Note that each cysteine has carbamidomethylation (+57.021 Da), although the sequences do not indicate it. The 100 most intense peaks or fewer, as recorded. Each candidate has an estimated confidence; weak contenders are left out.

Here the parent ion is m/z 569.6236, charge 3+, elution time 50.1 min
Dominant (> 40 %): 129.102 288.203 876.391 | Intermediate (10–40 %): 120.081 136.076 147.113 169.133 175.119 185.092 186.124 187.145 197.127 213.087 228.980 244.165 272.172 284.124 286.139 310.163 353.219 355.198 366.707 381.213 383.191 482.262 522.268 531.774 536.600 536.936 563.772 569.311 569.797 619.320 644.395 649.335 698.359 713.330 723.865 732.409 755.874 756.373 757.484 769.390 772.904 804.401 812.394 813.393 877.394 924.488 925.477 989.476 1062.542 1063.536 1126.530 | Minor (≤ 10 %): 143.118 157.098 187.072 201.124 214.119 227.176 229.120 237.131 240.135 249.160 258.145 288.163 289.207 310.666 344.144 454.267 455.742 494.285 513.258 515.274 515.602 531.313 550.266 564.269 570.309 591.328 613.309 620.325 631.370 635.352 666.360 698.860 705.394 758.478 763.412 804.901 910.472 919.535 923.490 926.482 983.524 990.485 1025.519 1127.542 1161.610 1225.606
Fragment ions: [(288.20, "y2"), (876.39, "y6"), (812.39, "y6-CH4SO"), (136.08, "Y immonium"), (383.19, "b4"), (284.12, "int PDA"), (619.32, "int PDAVVH"), (925.48, "y7-CH4SO"), (989.48, "y7"), (1062.54, "y8-CH4SO"), (755.87, "y12++"), (1126.53, "y8"), (175.12, "y1"), (482.26, "b5"), (713.33, "y5"), (877.39, "y6 iso1"), (286.14, "int DAV"), (169.13, "a2"), (563.77, "y8++"), (756.37, "y12++ iso1"), (536.94, "y13+++ iso1"), (813.39, "y6-CH4SO iso1"), (1063.54, "y8-CH4SO iso1"), (536.60, "y13+++"), (649.34, "y5-CH4SO"), (355.20, "a4"), (197.13, "b2"), (698.36, "y11++"), (531.77, "y8-CH4SO++"), (804.40, "y13++"), (289.21, "y2 iso1"), (1161.61, "y9-CH4SO"), (1127.54, "y8 iso1"), (620.33, "int PDAVVH iso1"), (698.86, "y11++ iso1"), (1225.61, "y9"), (564.27, "y8++ iso1"), (926.48, "y7-CH4SO iso1"), (990.49, "y7 iso1"), (454.27, "a5"), (666.36, "y11-CH4SO++"), (613.31, "y9++"), (804.90, "y13++ iso1"), (550.27, "y4")]
Candidate: VPDAVVHIYYM[Oxidation]DIR
Conf.: firm, 99%
Modified residues: oxidation on M11
Calculated mass: 1705.8498 Da
Mass error: -0.5 ppm
Bonds covered: 12 of 13
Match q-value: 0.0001
Precursor neutral mass: 1705.849 Da
Order not fixed by the main ion series: M11-D12

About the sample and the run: Experimental condition: organism: Metallosphaera javensis; material: whole cells; treatment: none (host monoculture). The proteins had been digested by trypsin. Instrument used: Orbitrap Exploris 480. Fragmentation used: HCD.